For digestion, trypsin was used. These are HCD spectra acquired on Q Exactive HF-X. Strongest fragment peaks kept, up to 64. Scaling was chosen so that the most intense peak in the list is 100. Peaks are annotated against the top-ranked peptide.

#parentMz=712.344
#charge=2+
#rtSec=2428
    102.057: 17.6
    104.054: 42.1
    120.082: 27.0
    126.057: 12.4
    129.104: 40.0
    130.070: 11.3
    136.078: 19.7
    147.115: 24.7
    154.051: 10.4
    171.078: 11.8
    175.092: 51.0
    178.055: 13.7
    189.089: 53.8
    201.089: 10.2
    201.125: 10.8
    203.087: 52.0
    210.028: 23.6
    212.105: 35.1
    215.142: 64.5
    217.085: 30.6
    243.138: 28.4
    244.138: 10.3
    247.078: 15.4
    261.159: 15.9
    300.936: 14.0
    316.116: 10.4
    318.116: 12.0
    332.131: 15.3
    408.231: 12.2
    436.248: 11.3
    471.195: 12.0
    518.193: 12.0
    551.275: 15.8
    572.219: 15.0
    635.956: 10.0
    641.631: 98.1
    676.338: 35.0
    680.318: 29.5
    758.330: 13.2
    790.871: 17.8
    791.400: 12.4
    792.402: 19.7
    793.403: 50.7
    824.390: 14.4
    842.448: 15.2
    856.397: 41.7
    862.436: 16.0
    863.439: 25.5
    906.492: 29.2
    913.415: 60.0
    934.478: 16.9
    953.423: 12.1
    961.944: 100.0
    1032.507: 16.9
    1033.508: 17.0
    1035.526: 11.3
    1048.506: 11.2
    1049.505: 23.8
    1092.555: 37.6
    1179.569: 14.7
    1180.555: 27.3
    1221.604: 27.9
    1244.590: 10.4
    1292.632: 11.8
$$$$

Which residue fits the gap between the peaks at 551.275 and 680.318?
A gap of 129.043 fits glutamate (E), residue mass 129.043.

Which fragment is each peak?
m/z 203.087: b(2)
m/z 175.092: a(2)
m/z 793.403: y(7)
m/z 104.054: imm. M
m/z 129.104: y(1)-H2O
m/z 1092.555: y(10)
m/z 680.318: y(6)
m/z 906.492: y(8)
m/z 1221.604: y(11)
m/z 147.115: y(1)
m/z 102.057: imm. E
m/z 551.275: y(5)
m/z 332.131: b(3)
m/z 518.193: b(5)
m/z 1292.632: y(12)
m/z 1035.526: y(9)
m/z 436.248: y(4)
m/z 316.116: EGE internal

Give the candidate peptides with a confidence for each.
MAEGEILEDSTTK - very high

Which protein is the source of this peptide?
Amino acid ABC transporter ATP-binding protein (KII88_05365, A0AB35FZE2, Leuconostoc gelidum), residues 210 to 222; it is shared, with other genes numbering 1.